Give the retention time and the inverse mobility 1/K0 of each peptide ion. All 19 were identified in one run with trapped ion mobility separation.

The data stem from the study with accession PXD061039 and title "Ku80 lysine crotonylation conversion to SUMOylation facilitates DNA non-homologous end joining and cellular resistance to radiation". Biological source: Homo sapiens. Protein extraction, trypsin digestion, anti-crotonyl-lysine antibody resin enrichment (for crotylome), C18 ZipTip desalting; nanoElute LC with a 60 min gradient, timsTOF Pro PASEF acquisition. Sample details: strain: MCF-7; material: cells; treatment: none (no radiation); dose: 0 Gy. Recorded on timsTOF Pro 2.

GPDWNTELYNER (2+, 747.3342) RT 32.9 min; 1/K0 = 1.028
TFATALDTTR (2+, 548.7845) RT 22.0 min; 1/K0 = 0.889
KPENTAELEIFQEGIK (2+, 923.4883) RT 42.9 min; 1/K0 = 1.144
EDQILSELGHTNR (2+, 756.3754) RT 27.3 min; 1/K0 = 1.061
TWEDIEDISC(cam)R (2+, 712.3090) RT 40.2 min; 1/K0 = 0.992
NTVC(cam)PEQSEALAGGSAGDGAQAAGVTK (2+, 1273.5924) RT 25.4 min; 1/K0 = 1.300
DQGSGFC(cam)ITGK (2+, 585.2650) RT 19.1 min; 1/K0 = 0.899
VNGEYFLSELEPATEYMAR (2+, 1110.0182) RT 75.9 min; 1/K0 = 1.232
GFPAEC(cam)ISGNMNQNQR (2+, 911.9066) RT 26.9 min; 1/K0 = 1.091
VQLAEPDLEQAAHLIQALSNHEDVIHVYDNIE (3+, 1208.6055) RT 83.3 min; 1/K0 = 1.187
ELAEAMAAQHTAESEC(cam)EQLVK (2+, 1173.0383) RT 38.5 min; 1/K0 = 1.335
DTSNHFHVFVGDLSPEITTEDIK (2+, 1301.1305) RT 58.1 min; 1/K0 = 1.340
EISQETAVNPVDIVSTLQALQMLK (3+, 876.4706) RT 88.4 min; 1/K0 = 1.104
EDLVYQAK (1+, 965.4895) RT 11.5 min; 1/K0 = 1.145
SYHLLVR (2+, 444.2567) RT 12.0 min; 1/K0 = 0.809
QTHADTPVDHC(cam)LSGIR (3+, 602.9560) RT 13.4 min; 1/K0 = 0.888
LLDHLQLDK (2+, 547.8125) RT 25.1 min; 1/K0 = 0.912
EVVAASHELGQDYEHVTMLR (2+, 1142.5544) RT 37.2 min; 1/K0 = 1.348
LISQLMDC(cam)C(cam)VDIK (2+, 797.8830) RT 50.3 min; 1/K0 = 1.070